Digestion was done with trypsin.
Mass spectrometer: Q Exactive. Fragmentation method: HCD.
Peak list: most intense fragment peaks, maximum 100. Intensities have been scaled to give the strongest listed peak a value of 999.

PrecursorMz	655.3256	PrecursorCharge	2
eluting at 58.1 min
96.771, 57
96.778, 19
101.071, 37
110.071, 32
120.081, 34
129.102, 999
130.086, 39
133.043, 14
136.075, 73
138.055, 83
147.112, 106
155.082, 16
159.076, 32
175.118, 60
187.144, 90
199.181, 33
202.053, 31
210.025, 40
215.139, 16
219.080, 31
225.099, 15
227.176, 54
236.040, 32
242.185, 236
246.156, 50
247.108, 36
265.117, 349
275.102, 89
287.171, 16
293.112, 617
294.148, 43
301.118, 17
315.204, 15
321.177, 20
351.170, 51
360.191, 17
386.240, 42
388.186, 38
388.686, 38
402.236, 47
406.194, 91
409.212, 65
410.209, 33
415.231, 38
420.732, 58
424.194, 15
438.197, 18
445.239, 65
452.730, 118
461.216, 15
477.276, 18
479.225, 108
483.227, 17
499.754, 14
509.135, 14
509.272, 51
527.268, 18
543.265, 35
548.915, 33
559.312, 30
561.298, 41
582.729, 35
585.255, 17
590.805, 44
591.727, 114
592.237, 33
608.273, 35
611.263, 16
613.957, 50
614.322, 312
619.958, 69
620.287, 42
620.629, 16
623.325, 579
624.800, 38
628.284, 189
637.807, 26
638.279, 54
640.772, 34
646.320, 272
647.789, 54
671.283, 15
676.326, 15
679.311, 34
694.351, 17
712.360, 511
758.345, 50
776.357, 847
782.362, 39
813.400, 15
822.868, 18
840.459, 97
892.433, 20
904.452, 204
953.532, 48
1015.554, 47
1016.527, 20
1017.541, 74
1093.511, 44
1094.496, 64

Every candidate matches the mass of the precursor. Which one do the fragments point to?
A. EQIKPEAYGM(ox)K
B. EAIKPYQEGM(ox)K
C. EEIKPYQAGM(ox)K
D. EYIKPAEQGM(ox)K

D.

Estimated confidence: confident, 99%
Peak assignments:
101.071 → imm(Q)
129.102 → y1-H2O
130.086 → y1-NH3
136.075 → imm(Y)
147.112 → y1
242.185 → internal-IK
265.117 → a2
275.102 → b2-H2O
287.171 → y3-CH4SO
293.112 → b2
294.148 → y2
351.170 → y3
388.186 → b3-H2O
388.686 → y7^2+
406.194 → b3
415.231 → y4-CH4SO
420.732 → y8-CH4SO^2+
452.730 → y8^2+
461.216 → y4-H2O
477.276 → y9-CH4SO^2+
479.225 → y4
499.754 → b9-H2O^2+
509.272 → y9^2+
590.805 → y10^2+
608.273 → y5
614.322 → b5-NH3
623.325 → parent-CH4SO^2+
646.320 → parent-H2O^2+
679.311 → y6
712.360 → y7-CH4SO
758.345 → y7-H2O
776.357 → y7
813.400 → b7-H2O
840.459 → y8-CH4SO
904.452 → y8
1017.541 → y9